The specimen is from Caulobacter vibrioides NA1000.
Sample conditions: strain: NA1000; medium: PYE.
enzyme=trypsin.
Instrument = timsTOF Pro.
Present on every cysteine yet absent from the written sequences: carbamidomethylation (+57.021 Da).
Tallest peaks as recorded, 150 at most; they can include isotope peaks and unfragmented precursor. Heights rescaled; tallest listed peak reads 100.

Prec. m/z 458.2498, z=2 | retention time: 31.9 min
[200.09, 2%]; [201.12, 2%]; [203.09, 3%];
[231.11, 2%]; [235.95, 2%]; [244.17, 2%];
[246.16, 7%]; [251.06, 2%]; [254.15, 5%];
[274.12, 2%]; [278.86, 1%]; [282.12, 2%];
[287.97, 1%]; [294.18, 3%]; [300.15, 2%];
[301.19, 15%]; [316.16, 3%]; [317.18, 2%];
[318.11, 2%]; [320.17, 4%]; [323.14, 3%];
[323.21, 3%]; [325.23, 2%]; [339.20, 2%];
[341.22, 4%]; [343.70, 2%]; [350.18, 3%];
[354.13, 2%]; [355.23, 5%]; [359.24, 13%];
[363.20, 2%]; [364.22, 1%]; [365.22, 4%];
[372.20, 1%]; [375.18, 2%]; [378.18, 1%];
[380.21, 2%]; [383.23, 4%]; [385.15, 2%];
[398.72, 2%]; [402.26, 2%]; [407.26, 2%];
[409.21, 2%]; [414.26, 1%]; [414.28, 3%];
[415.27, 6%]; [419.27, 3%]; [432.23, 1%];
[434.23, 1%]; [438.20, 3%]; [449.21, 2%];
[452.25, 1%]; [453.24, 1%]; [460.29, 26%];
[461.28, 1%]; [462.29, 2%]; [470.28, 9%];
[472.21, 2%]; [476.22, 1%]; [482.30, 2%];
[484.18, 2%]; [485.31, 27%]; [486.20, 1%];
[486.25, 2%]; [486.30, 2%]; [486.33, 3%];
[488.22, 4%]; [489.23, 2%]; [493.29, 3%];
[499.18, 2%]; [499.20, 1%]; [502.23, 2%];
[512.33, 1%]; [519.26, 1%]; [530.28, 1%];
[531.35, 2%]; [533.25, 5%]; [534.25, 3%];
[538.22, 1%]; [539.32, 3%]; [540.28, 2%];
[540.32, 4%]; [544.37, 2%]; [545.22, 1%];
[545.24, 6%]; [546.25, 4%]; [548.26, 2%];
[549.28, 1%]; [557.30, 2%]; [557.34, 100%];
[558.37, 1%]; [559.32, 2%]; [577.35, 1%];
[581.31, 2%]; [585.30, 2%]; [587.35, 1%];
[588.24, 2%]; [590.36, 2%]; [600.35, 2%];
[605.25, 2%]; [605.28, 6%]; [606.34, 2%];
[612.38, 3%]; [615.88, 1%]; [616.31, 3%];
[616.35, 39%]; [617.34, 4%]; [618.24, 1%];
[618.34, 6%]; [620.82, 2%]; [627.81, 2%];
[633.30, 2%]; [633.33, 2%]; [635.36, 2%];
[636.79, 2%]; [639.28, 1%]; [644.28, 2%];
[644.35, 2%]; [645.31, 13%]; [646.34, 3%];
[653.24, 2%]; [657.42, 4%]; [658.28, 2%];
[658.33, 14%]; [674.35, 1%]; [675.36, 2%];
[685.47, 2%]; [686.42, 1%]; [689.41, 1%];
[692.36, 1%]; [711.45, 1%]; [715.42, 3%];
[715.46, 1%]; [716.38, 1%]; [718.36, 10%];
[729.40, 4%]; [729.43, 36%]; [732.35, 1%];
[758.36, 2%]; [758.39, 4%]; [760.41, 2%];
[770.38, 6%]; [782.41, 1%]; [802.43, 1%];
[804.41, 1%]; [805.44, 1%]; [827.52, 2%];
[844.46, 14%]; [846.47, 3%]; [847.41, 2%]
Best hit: ADLMALGPK (confidence 99%)
Modified residues: none
Calculated monoisotopic mass: 914.4895 Da
Error: -4.9 ppm
Matched intensity: 23%
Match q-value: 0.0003
Source protein: SOS-induced DUF1052 family protein (mmcB, A0A0H3CFB9)
Organism: Caulobacter vibrioides
Observed mass: 914.485 Da
Residues whose order the peaks leave open: P8-K9
Labelled peaks: y2 at 244.17; b3 at 300.15; y3 at 301.19; y7²⁺ at 365.22; y4 at 414.28; y5 at 485.31; b5 at 502.23; y6 at 616.35; y7 at 729.43; y8 at 844.46